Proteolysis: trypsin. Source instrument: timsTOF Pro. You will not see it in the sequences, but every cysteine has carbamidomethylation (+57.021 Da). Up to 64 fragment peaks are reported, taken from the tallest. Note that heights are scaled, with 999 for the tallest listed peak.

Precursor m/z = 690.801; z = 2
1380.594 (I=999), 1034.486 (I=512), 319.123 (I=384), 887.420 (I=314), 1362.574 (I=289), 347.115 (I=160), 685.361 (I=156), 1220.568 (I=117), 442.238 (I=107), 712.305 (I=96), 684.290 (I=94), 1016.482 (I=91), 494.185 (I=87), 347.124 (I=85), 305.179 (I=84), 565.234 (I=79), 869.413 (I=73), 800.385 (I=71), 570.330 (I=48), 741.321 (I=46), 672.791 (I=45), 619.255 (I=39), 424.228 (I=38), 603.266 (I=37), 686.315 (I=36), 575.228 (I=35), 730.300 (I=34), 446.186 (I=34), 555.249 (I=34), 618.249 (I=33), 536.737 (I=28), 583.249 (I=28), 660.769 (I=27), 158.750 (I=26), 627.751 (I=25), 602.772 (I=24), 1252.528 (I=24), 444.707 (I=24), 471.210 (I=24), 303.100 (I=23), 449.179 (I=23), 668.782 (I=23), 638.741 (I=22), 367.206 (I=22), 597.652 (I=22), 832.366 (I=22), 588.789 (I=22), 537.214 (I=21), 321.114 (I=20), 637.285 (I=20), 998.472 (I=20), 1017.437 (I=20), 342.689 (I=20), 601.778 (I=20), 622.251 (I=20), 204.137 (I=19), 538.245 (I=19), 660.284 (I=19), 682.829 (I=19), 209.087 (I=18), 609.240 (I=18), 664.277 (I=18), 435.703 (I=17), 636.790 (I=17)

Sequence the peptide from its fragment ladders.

The precursor ion (m/z 690.801, charge 2+) has a neutral mass of 1379.587 Da.

Start at 19.018 (water plus a proton) and follow the y series from the C-terminus:
y2 204.137: +185.119 = a gap consistent with G + K
y3 305.179: +101.042 = T
y4 442.238: +137.059 = H
y5 570.330: +128.092 = K
y6 685.361: +115.031 = D
y7 800.385: +115.024 = D
y8 887.420: +87.035 = S
y9 1034.486: +147.066 = F
y10 1220.568: +186.082 = W
End of the y ladder to MH+: 160.03 = C(+57.02)

b ions, from the N-terminus, starting at a proton (1.007):
b2 347.115: +346.108 = a gap consistent with C(+57.02) + W
b3 494.185: +147.070 = F

Partial sequence: CWFSDDKHT{185.119}.

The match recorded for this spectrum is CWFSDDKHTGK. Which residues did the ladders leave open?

185.119: GK, 185.116 by calculation
Total: 1379.593 Da calculated, 1379.587 Da from the precursor.

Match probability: 0.99
Annotated peaks: 204.137 (y2), 305.179 (y3), 319.123 (a2), 347.115 (b2), 367.206 (int KHT), 424.228 (y4-H2O), 435.703 (y8-NH3(2+)), 442.238 (y4), 446.186 (int SDDK), 494.185 (b3), 570.330 (y5), 601.778 (y10-H2O(2+)), 609.240 (b10-NH3(2+)), 685.361 (y6), 800.385 (y7), 869.413 (y8-H2O), 887.420 (y8), 1016.482 (y9-H2O), 1034.486 (y9), 1220.568 (y10), 1380.594 (p)